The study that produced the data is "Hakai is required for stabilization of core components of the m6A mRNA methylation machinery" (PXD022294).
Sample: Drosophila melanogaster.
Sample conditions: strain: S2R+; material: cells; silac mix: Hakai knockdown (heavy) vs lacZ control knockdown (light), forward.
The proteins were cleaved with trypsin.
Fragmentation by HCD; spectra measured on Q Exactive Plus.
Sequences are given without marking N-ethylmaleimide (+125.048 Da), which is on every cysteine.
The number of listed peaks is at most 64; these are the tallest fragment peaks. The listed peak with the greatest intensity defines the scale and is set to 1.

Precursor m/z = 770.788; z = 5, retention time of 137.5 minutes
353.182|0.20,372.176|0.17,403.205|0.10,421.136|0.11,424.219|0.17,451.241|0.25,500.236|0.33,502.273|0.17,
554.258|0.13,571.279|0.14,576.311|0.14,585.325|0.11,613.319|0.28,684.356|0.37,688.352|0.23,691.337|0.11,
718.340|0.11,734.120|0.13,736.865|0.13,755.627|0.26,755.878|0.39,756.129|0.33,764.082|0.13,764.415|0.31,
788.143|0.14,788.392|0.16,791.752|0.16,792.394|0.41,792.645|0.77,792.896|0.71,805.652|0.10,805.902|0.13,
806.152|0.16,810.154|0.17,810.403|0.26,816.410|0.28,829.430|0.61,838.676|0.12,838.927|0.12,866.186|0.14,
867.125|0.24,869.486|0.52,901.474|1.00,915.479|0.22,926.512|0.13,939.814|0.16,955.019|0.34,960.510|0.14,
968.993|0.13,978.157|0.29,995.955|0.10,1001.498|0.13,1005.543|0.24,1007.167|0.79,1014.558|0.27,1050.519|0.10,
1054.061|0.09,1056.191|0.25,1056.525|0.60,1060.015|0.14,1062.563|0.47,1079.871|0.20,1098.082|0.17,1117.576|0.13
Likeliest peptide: LEEQLAFSDW(diox)INSNLGHDKDLQHLLPIDSEGKR (unlikely)
Matched peaks: 576.31 = y5, 691.34 = y6 +D, 901.47 = y8 +PI, 451.24 = y8(2+), 1014.56 = y9 +L, 829.43 = y22(3+), 867.13 = y23(3+) +I, 939.81 = y24(3+) +W(diox), 978.16 = y25(3+) +D, 1007.17 = y26(3+) +S, 1056.19 = y27(3+) +F, 1079.87 = y28(3+) +A, 372.18 = b3 +LEE, 500.24 = b4 +Q, 613.32 = b5 +L, 684.36 = b6 +A, 585.33 = a5, 421.14 = int. SDW(diox), 1056.53 = y27(3+) iso1